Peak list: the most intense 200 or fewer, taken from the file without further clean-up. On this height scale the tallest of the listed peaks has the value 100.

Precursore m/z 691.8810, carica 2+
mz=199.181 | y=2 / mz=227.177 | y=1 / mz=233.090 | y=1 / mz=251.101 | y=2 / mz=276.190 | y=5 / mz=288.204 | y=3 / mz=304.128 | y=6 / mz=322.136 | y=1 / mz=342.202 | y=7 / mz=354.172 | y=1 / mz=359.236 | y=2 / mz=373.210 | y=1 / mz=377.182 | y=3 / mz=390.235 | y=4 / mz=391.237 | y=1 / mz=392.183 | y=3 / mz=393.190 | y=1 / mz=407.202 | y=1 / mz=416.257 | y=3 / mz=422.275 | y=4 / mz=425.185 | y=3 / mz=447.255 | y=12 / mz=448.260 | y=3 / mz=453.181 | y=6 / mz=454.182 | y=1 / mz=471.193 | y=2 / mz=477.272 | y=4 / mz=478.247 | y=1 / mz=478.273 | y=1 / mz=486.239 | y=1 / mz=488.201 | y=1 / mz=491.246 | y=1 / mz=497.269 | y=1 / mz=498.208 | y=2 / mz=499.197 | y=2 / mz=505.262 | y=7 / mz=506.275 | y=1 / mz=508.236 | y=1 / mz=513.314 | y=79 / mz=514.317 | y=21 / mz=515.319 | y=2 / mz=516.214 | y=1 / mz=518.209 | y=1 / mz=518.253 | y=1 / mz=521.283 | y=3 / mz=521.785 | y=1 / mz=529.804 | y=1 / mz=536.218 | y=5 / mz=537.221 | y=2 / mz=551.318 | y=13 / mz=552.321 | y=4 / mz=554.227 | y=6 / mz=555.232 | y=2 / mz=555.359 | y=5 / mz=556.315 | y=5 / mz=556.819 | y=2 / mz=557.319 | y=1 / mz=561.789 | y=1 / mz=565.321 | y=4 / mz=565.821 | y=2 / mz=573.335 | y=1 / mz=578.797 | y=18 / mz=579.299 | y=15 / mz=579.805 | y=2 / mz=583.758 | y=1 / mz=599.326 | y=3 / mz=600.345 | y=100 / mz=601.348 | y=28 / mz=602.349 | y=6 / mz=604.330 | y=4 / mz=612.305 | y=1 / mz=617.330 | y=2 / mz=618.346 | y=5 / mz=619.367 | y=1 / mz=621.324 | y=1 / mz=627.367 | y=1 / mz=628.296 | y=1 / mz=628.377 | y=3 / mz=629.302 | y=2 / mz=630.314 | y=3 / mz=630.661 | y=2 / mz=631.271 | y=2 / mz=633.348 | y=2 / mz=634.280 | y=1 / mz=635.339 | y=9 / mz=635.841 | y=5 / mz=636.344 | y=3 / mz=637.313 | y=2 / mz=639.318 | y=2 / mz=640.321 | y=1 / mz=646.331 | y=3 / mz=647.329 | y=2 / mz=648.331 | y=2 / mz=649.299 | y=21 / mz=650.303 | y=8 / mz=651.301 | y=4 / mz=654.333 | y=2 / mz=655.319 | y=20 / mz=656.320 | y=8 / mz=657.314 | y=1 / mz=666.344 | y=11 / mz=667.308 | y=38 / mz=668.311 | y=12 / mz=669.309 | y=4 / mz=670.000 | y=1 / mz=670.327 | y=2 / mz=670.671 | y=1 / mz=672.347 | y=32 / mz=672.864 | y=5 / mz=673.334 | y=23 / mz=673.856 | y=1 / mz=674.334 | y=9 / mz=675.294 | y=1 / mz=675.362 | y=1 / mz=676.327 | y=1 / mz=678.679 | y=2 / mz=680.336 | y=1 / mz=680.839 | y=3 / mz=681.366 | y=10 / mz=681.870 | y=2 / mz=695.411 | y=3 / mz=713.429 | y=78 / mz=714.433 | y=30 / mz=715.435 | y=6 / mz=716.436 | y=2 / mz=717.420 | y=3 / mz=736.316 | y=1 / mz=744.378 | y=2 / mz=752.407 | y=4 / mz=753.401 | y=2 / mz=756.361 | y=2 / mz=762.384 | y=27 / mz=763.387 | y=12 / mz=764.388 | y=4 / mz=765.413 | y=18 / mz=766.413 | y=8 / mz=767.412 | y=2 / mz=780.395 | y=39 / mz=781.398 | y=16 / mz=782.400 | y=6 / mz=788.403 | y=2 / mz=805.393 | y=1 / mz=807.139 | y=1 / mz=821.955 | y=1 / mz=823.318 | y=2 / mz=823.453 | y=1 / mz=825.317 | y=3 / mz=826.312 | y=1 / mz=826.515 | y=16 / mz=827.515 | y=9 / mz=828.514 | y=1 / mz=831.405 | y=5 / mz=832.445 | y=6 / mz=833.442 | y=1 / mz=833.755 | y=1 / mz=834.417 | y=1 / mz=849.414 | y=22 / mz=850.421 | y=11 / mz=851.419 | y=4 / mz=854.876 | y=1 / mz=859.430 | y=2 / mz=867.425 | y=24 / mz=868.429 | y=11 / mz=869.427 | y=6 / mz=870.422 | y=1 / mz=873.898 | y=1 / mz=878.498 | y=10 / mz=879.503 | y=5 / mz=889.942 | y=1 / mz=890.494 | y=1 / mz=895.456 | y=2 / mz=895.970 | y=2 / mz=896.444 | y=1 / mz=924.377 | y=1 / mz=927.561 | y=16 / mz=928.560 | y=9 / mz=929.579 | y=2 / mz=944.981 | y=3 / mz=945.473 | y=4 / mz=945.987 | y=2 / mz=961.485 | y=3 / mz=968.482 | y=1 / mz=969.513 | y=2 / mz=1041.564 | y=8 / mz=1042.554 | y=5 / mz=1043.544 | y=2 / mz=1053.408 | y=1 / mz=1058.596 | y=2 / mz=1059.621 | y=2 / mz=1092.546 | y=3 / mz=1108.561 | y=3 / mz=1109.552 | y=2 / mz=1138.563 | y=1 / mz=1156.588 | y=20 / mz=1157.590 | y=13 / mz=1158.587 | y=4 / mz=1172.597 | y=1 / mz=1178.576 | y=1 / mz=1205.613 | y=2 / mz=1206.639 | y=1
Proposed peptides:
1) IIDYLVDEFKK | 99%
Modified residues: none; Elemental formula: C66H103N13O19; Calculated mass: 1381.7493 Da; Intensity explained: 18%; Cleavages seen: 9 of 10; Neutral mass: 1381.747 Da
Labelled peaks:
- 422.275: y3
- 551.318: y4
- 666.344: y5
- 765.413: y6
- 878.498: y7
- 1041.564: y8
- 521.283: y8++
- 1156.588: y9
- 578.797: y9++
- 635.339: y10++
- 227.177: b2
- 342.202: b3
- 505.262: b4
- 618.346: b5
- 717.420: b6
- 832.445: b7
- 961.485: b8
- 1108.561: b9
- 648.331: y5-H2O
- 199.181: a2
- 477.272: a4
- 392.183: internal IDY
- 491.246: internal DYLV
- 393.190: internal IDY isotope
- 478.273: a4 isotope
- 521.785: y8++ isotope
- 552.321: y4 isotope
- 579.299: y9++ isotope
- 579.805: y9++ 2nd isotope
- 635.841: y10++ isotope
- 636.344: y10++ 2nd isotope
- 766.413: y6 isotope
- 767.412: y6 2nd isotope
- 833.442: b7 isotope
- 879.503: y7 isotope
- 1157.590: y9 isotope
- 1158.587: y9 2nd isotope

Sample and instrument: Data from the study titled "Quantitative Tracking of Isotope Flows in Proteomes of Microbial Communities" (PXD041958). Recorded for this sample: organism: acid mine drainage microbial community; material: biofilm; time: time point 0; setting: laboratory bioreactor, 40 °C, aerobic. The protease here was trypsin. Acquisition: CID on LTQ Orbitrap Velos.